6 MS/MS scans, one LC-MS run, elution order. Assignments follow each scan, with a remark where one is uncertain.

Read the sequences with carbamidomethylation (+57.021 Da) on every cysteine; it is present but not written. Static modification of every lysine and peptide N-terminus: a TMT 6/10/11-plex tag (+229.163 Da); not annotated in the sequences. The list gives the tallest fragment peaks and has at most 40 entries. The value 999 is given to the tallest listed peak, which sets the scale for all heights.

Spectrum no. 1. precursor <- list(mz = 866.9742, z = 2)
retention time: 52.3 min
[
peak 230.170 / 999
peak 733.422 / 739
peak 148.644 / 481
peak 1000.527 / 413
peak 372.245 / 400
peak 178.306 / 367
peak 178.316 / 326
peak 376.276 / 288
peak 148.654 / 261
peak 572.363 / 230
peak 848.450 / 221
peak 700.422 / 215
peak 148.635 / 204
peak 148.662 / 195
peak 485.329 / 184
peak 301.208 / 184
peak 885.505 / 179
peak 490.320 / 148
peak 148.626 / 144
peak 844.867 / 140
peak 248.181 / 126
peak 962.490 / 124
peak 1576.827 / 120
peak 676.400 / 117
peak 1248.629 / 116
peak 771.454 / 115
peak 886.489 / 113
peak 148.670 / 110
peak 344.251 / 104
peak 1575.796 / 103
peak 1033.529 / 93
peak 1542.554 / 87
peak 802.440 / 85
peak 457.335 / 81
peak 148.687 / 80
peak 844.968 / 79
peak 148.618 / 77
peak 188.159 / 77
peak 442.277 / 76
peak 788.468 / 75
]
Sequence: AALSQANN[+0.9840]GWNK
Reliability: 99%
Mods: deamidation on N8 | Bonds covered: 11 of 11
Annotation: tag ion at 230.17, y4 at 733.42, b8 at 1000.53, b2 at 372.25, y1 at 376.28, b4 at 572.36, y5 at 848.45, b5 at 700.42, b3 at 485.33, b1 at 301.21, b7 at 885.51, y2 at 490.32, y6 at 962.49, y3 at 676.40, y9 at 1248.63, b6 at 771.45, a2 at 344.25, y7 at 1033.53, a3 at 457.34

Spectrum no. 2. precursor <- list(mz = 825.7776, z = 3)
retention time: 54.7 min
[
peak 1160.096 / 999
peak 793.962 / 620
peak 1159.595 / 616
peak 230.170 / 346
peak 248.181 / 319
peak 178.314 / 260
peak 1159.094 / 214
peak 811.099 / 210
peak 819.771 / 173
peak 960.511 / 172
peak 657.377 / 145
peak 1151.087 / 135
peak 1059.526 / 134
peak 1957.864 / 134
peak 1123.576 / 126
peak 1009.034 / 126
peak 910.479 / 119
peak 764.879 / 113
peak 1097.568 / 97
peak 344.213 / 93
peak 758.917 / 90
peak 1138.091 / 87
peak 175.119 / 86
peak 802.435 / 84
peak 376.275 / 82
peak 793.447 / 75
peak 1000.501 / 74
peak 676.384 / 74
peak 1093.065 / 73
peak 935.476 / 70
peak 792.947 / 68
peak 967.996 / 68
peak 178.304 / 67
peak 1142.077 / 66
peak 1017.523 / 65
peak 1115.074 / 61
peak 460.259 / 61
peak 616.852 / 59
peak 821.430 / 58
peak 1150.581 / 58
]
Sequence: TEGTSGEKEEIVEETK with a sodium ion in place of a proton (+21.982 Da) (unlocalised)
Reliability: 40%
Annotation: tag ion at 230.17, precursor-H2O+++ at 819.77, b10++ at 764.88, y1 at 376.28, y9++ iso1 at 793.45, b13++ at 935.48, y9++ at 792.95, b2 at 460.26

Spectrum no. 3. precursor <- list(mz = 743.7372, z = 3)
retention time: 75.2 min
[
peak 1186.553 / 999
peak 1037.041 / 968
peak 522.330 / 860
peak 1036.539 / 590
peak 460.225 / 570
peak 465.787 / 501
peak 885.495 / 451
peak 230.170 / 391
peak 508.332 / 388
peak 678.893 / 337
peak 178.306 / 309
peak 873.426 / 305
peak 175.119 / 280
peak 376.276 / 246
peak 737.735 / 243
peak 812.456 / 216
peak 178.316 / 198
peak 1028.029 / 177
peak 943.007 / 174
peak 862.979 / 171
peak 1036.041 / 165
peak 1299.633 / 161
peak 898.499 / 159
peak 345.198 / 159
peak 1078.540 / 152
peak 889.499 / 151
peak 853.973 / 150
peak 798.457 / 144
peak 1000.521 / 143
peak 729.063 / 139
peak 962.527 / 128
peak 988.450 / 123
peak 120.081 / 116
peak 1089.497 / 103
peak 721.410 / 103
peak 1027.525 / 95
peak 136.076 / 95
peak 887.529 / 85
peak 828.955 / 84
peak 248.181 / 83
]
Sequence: DDLKLPTDD[-18.0106]GLTAQMR
Reliability: 75%
Not ruled out: DDLKLPTDDGLT[-18.0106]AQMR (confidence 10%)
Annotation (top candidate): y11 at 1186.55, b5++ at 522.33, b2 at 460.23, b4++ at 465.79, y14++ at 885.50, tag ion at 230.17, b8++ at 678.89, y8 at 873.43, y1 at 175.12, precursor-H2O+++ at 737.74, b11++ at 812.46, y15++ at 943.01, b12++ at 862.98, y12 at 1299.63, b13++ at 898.50, b1 at 345.20, b13-H2O++ at 889.50, b12-H2O++ at 853.97, b14++ at 962.53, y9 at 988.45, y10 at 1089.50, y13++ at 828.96

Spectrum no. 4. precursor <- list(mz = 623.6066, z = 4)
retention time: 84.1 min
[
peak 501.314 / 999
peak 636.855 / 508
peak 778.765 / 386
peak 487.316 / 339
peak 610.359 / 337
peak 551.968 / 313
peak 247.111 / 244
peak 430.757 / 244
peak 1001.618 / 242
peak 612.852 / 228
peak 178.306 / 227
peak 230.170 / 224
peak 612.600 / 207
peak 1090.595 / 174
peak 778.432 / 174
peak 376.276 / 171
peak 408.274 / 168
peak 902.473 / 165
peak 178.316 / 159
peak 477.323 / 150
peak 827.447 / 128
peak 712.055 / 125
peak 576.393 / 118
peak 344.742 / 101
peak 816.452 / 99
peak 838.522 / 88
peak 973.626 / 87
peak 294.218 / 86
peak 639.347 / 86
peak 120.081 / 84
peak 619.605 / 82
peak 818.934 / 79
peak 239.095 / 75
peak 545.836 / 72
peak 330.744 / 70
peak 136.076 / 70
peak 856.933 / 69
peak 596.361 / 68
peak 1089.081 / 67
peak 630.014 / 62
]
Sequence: KTPASFEPSIDYVVTK and a sodium ion in place of a proton (+21.982 Da), position not fixed by the fragments
Reliability: 90%
Annotation: y9++ at 636.86, b7++ at 610.36, tag ion at 230.17, y1 at 376.28, y14++ at 902.47, y2 at 477.32, b11++ at 827.45, y3 at 576.39, b2++ at 344.74, y5 at 838.52, b1++ at 294.22, F immonium at 120.08, b11-NH3++ at 818.93, b6++ at 545.84, Y immonium at 136.08

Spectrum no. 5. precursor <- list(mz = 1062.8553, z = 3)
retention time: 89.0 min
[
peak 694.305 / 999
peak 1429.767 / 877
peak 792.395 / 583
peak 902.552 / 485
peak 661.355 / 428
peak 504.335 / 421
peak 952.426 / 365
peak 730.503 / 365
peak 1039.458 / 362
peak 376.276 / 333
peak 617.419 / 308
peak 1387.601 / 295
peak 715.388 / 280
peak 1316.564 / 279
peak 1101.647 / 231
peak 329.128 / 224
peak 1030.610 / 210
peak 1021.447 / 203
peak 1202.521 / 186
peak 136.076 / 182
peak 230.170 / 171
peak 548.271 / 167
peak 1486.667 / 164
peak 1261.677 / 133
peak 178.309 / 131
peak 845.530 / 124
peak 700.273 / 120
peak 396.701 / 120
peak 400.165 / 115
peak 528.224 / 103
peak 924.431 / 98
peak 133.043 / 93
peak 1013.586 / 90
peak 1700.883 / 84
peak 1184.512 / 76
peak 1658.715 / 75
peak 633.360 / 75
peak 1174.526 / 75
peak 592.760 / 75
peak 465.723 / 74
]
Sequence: ASCLMCSYNAVN[+0.9840]GVPACAQGDLLQK
Reliability: 90%
Mods: deamidation on N12 | Bonds covered: 20 of 24
Annotation: y11 at 1429.77, b5 at 792.40, y6 at 902.55, b4 at 661.36, y2 at 504.34, b6 at 952.43, y4 at 730.50, b7 at 1039.46, y1 at 376.28, y3 at 617.42, b10 at 1387.60, y11++ at 715.39, b9 at 1316.56, y8 at 1101.65, internal-PAC at 329.13, y7 at 1030.61, b7-H2O at 1021.45, b8 at 1202.52, Y immonium at 136.08, tag ion at 230.17, b3 at 548.27, b11 at 1486.67, y9 at 1261.68, y5 at 845.53, internal-PACA at 400.17, internal-PACAQ at 528.22, a6 at 924.43, C(cam) immonium at 133.04, y7-NH3 at 1013.59, y14 at 1700.88, b8-H2O at 1184.51, b13 at 1658.72, a4 at 633.36, a8 at 1174.53

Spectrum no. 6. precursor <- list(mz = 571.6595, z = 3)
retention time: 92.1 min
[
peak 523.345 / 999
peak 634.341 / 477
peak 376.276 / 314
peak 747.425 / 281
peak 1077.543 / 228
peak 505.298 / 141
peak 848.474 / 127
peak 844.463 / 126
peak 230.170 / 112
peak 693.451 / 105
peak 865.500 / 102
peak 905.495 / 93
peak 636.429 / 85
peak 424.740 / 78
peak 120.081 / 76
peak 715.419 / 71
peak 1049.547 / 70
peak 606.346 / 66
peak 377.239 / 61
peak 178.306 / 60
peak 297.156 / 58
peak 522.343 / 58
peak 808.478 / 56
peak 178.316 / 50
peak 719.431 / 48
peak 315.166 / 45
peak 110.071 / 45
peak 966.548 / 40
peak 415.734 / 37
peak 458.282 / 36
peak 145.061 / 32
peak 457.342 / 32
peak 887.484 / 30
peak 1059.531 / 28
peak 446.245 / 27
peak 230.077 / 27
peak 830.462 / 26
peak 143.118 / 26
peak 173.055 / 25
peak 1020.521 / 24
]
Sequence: FQELTGN[+0.9840]GIFK
Reliability: 99%
Mods: deamidation on N7 | Bonds covered: 10 of 10
Annotation: y2 at 523.35, b3 at 634.34, y1 at 376.28, b4 at 747.43, b8 at 1077.54, b2 at 505.30, b5 at 848.47, tag ion at 230.17, y4 at 693.45, y6 at 865.50, b6 at 905.50, y3 at 636.43, y6-NH3++ at 424.74, F immonium at 120.08, a8 at 1049.55, a3 at 606.35, b1 at 377.24, y5 at 808.48, a4 at 719.43, y7 at 966.55, internal-GN[+0.9840]-CO at 145.06, b6-H2O at 887.48, b8-H2O at 1059.53, internal-GN[+0.9840]G at 230.08, b5-H2O at 830.46, internal-GN[+0.9840] at 173.06, b7 at 1020.52

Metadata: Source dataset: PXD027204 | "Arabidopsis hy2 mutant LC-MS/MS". Biological source: Arabidopsis thaliana. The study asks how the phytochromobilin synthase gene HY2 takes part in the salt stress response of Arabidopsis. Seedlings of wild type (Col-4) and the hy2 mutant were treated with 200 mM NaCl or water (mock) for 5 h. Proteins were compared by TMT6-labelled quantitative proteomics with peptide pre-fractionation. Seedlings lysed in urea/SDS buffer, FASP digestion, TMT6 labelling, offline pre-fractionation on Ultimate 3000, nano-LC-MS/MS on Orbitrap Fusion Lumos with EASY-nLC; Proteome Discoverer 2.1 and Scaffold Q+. Sample details: strain: Col-4; material: seedlings; genotype: wild type; medium: half-strength Murashige and Skoog, 1% sucrose, agar; fraction: 5. Peptides were generated by digestion with trypsin. Fragment spectra were generated by HCD and measured on Orbitrap Fusion Lumos.